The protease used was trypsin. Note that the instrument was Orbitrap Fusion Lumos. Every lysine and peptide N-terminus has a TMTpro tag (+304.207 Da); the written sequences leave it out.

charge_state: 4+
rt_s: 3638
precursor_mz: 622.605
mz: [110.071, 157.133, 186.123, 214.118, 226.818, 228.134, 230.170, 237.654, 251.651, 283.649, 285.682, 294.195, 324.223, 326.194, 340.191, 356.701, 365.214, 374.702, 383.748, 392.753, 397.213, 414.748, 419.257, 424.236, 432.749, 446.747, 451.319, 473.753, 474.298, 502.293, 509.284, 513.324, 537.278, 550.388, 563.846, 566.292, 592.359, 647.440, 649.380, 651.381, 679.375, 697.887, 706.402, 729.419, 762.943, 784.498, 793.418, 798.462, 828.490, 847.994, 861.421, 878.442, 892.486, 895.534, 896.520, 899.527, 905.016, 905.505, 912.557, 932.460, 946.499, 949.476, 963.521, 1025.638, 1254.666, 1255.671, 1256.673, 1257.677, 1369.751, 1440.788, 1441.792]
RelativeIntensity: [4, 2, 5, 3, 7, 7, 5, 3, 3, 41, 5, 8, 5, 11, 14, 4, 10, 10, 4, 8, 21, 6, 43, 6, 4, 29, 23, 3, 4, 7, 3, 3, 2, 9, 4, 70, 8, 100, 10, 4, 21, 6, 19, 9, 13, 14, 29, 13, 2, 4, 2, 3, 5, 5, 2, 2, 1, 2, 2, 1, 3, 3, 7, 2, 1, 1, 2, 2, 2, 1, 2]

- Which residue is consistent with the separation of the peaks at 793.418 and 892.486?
  Observed difference: 99.068. Matching residue: valine (V). Residue mass: 99.068.

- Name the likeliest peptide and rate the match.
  {"NM[Oxidation]INVALNNGTLQHPVK": "99%"}

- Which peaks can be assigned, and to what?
  110.071 is immonium H | 186.123 is internal NV-CO | 214.118 is internal NV | 228.134 is internal IN | 324.223 is y3^2+ | 392.753 is y4^2+ | 419.257 is b1 | 451.319 is y1 | 502.293 is b2-CH4SO | 513.324 is y6^2+ | 550.388 is y2 | 563.846 is y7^2+ | 566.292 is b2 | 592.359 is y8^2+ | 647.440 is y3 | 649.380 is y9^2+ | 651.381 is a3 | 679.375 is b3 | 697.887 is y10-NH3^2+ | 706.402 is y10^2+ | 729.419 is b4-CH4SO | 762.943 is y11^2+ | 784.498 is y4 | 793.418 is b4 | 798.462 is y12^2+ | 828.490 is b5-CH4SO | 847.994 is y13^2+ | 892.486 is b5 | 895.534 is y5-NH3 | 899.527 is b6-CH4SO | 905.016 is y14^2+ | 912.557 is y5 | 946.499 is b6-NH3 | 963.521 is b6 | 1025.638 is y6

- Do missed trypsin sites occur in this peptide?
  No.